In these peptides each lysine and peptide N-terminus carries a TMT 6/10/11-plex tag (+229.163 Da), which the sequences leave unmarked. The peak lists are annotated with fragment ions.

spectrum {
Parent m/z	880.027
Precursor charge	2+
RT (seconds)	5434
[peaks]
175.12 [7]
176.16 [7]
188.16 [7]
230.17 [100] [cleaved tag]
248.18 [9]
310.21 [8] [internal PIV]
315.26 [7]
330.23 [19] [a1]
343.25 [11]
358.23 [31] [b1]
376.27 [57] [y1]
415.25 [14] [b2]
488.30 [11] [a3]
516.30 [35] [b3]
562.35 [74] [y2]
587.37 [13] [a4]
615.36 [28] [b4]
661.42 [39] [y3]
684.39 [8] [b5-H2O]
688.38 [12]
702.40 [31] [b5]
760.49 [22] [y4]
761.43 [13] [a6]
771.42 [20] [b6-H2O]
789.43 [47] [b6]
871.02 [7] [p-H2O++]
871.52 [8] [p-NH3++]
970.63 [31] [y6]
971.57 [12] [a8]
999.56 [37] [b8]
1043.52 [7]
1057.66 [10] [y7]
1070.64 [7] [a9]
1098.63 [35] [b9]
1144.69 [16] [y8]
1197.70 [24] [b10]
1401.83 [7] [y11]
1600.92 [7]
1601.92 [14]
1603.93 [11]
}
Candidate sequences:
1. QGTVSSPIVVWK 99%
PTMs: only the fixed ones
Bonds covered: 10 of 11
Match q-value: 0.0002
Measured neutral mass: 1758.039 Da
Order taken from the database: P7-I8

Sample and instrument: The sample analysed here came from Drosophila melanogaster. Recorded for this sample: run type: fraction series; strain: w1118; material: thorax (skeletal muscle), male; mixed conditions: age 1 week and 8 weeks; fraction: 5. The protease here was trypsin. Setup: Orbitrap Fusion, HCD.